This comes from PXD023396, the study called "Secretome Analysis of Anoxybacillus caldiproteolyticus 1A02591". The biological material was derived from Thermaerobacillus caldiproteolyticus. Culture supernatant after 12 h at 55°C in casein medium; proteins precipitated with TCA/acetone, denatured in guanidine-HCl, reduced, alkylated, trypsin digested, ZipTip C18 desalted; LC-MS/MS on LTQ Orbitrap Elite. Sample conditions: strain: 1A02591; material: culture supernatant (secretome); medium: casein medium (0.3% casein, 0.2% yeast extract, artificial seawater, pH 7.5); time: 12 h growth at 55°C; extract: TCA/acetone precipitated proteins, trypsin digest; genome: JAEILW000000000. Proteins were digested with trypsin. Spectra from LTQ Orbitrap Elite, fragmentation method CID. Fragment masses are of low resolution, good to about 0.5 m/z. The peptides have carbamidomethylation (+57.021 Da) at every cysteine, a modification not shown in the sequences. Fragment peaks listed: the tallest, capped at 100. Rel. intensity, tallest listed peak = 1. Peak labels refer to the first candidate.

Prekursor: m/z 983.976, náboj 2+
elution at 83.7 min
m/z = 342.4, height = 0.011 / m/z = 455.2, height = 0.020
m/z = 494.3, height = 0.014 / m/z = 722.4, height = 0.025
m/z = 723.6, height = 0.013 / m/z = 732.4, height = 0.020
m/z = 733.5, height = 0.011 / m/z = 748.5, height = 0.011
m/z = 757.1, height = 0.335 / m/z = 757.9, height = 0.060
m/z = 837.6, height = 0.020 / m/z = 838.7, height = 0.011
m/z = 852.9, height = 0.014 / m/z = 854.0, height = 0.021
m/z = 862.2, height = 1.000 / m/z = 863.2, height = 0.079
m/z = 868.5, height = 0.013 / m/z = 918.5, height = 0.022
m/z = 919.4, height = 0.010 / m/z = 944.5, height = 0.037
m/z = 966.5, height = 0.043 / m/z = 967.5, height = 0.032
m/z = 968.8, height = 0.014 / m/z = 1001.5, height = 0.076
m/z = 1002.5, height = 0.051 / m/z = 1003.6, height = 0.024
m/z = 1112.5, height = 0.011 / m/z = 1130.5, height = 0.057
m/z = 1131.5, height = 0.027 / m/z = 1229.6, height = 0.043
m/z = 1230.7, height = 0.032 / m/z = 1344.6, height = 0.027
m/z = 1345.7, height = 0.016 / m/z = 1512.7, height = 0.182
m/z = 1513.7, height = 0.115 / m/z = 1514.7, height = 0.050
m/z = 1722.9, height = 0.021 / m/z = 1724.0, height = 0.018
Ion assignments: {"y(6)": 732.4, "y(8)": 944.5, "y(9)": 1001.5, "y(10)": 1130.5, "y(11)": 1229.6, "y(12)": 1344.6, "y(14)": 1512.7, "y(14)++": 757.1, "y(16)": 1722.9, "y(16)++": 862.2, "y(17)++": 918.5, "b(9)": 966.5, "y(10)-H2O": 1112.5, "y(6) M+1": 733.5, "b(9) M+1": 967.5, "y(9) M+1": 1002.5, "y(10) M+1": 1131.5, "y(11) M+1": 1230.7, "y(12) M+1": 1345.7, "y(14) M+1": 1513.7, "y(16) M+1": 1724.0}
Proposed peptide: MIPLPADVEGPDNDLNEK (0.99)
Elemental formula: C84H135N21O31S; Bonds covered: 9 of 17; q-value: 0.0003; From protein: Uncharacterized protein YukJ (HNR31_002999, A0A7W0C0Y6); Location: 102-119